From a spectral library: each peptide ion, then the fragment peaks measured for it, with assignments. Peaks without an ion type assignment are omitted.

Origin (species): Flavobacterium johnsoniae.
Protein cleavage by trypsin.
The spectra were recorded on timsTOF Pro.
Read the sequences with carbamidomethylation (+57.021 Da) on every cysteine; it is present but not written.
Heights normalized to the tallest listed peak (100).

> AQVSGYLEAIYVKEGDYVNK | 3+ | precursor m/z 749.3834
2047.035  100 <y18>; 1947.971  92 <y17>; 1860.943  18 <y16>; 820.935  8 <y14(2+)>; 607.805  7 <y10(2+)>; 1214.606  7 <y10>;
952.481  7 <y8>; 1051.541  6 <y9>; 699.872  4 <y12(2+)>; 200.106  4 <b2>; 743.720  4 <p-NH3(3+)>; 1079.523  4 <y19-NH3(2+)>;
638.317  4 <y5>; 1015.024  4 <y18-H2O(2+)>; 308.123  4 <internal SGY>; 261.154  3 <y2>
Match confidence: confident, 99%

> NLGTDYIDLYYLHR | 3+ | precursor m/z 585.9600
1528.738  100 <y12>; 979.501  60 <y7>; 588.327  51 <y4>; 751.388  36 <y5>; 425.261  33 <y3>; 864.478  29 <y6>;
628.328  28 <y9(2+)>; 647.265  26 <b6-NH3>; 677.334  13 <y10-NH3(2+)>; 755.861  13 <y12-H2O(2+)>; 546.788  9 <y8(2+)>; 664.301  8 <b6>;
987.476  6 <b9-H2O>
Match confidence: confident, 99%

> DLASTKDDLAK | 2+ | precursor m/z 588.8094
1176.614  100 <p>; 877.460  25 <y8>; 474.753  15 <y9(2+)>; 948.503  14 <y9>; 790.424  12 <y7>; 731.356  7 <b7>;
300.153  6 <b3>; 846.379  6 <b8>; 689.379  6 <y6>; 930.484  6 <y9-H2O>; 201.123  4 <a2>; 531.296  4 <y10(2+)>;
331.231  3 <y3>; 959.478  3 <b9>; 579.811  3 <p-H2O(2+)>; 580.293  3 <p-NH3(2+)>; 713.352  2 <b7-H2O>; 470.225  2 <b5-H2O>;
430.226  2 <y8-H2O(2+)>; 561.287  2 <y5>; 359.154  2 <internal KDD>; 543.276  1 <y5-H2O>; 672.370  1 <y6-NH3>; 415.183  1 <b8-NH3(2+)>;
229.120  1 <b2>; 388.219  1 <internal ASTK>
Match confidence: confident, 99%

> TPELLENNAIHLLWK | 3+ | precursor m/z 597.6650
1790.977  100 <p>; 563.983  56 <y14(3+)>; 696.419  32 <y5>; 809.502  29 <y6>; 796.949  27 <y13(2+)>; 441.227  24 <b4>;
554.317  15 <b5>; 559.362  15 <y4>; 446.275  14 <y3>; 1463.833  13 <y12>; 616.819  13 <b11(2+)>; 619.837  12 <y10(2+) M+1>;
619.334  10 <y10(2+)>; 729.895  9 <b13(2+)>; 348.714  8 <y5(2+)>; 1108.622  8 <y9>; 954.484  7 <a9>; 591.985  7 <p-NH3(3+)>;
787.935  5 <y13-H2O(2+)>; 610.334  4 <y10-H2O(2+)>; 607.805  4 <b11-H2O(2+)>; 982.476  4 <b9>; 477.317  4 <internal IHLL>; 333.190  4 <y2>;
1095.554  3 <b10>; 683.373  3 <b6>
Match confidence: confident, 99%

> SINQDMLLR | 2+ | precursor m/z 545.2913
889.456  100 <y7>; 647.349  38 <y5>; 401.287  28 <y3>; 775.420  27 <y6>; 532.325  14 <y4>; 445.234  13 <y7(2+)>;
288.204  11 <y2>; 757.394  7 <y6-H2O>; 758.384  7 <y6-NH3>
Match confidence: confident, 99%

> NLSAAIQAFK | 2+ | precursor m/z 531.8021
835.468  100 <y8>; 748.435  50 <y7>; 677.394  30 <y6>; 493.272  20 <y4>; 294.183  19 <y2>; 606.351  18 <y5>;
228.134  15 <b2>; 460.254  12 <internal IQAF>; 365.220  6 <y3>; 343.196  5 <internal LSAA>; 817.441  5 <y8-H2O>; 466.269  3 <y9-NH3(2+)>
Match confidence: confident, 99%